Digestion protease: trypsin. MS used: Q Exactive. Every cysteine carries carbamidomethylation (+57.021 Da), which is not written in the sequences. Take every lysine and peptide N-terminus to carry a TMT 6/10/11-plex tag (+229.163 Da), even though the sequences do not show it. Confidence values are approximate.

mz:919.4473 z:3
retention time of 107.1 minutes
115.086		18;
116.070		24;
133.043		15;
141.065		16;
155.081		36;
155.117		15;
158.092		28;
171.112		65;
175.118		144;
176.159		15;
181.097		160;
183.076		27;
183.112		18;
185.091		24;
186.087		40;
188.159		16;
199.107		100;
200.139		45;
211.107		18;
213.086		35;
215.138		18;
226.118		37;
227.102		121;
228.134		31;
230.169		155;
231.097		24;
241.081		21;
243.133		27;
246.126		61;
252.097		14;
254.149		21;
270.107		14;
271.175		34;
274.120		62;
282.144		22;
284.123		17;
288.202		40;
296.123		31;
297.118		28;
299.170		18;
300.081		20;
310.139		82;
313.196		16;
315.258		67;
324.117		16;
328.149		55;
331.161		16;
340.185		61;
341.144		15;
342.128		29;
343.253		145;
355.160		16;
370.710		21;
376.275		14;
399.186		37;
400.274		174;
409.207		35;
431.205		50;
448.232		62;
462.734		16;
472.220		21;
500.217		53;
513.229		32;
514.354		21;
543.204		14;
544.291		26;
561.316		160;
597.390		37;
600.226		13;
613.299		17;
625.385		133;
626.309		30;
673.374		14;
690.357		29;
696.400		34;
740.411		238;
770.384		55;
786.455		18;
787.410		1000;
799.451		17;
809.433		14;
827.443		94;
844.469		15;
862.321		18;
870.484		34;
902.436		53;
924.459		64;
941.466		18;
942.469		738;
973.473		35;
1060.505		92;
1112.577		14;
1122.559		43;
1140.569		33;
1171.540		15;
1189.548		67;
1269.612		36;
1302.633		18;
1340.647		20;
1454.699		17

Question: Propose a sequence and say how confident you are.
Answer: LGPQDSDPTEANLESADPELCIR
Match probability: 0.99

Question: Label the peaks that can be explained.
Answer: 175.12 is y1; 288.20 is y2; 448.23 is y3; 561.32 is y4; 690.36 is y5; 787.41 is y6; 902.44 is y7; 973.47 is y8; 1060.51 is y9; 1189.55 is y10; 1302.63 is y11; 343.25 is b1; 400.27 is b2; 625.39 is b4; 740.41 is b5; 827.44 is b6; 942.47 is b7; 1140.57 is b9; 1269.61 is b10; 1340.65 is b11; 1454.70 is b12; 158.09 is y1-17; 271.18 is y2-17; 431.21 is y3-17; 544.29 is y4-17; 770.38 is y6-17; 1171.54 is y10-18; 809.43 is b6-18; 924.46 is b7-18; 1122.56 is b9-18; 315.26 is a1; 597.39 is a4; 799.45 is a6; 1112.58 is a9; 155.08 is internal GP; 171.11 is internal PT-28; 181.10 is internal PT-18; 185.09 is internal DP-28; 186.09 is internal AN; 199.11 is internal PT; 200.14 is internal NL-28; 213.09 is internal DP; 215.14 is internal LE-28; 226.12 is internal PQ; 227.10 is internal PE; 228.13 is internal NL; 231.10 is internal TE; 243.13 is internal LE; 246.13 is internal LC-28; 274.12 is internal LC; 284.12 is internal ADP; 299.17 is internal ANL; 310.14 is internal PTE-18; 324.12 is internal DPE-18; 328.15 is internal PTE; 340.19 is internal PEL; 341.14 is internal PQD; 342.13 is internal DPE; 399.19 is internal PTEA; 500.22 is internal PELC; 513.23 is internal PTEAN; 543.20 is internal PQDSD; 613.30 is internal PELCI; 626.31 is internal PTEANL; 133.04 is imm C(cam); 230.17 is intact tag

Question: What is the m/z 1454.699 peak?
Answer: Identity of m/z 1454.699: b12 - the first 12 residues (LGPQDSDPTEAN), charge 1+.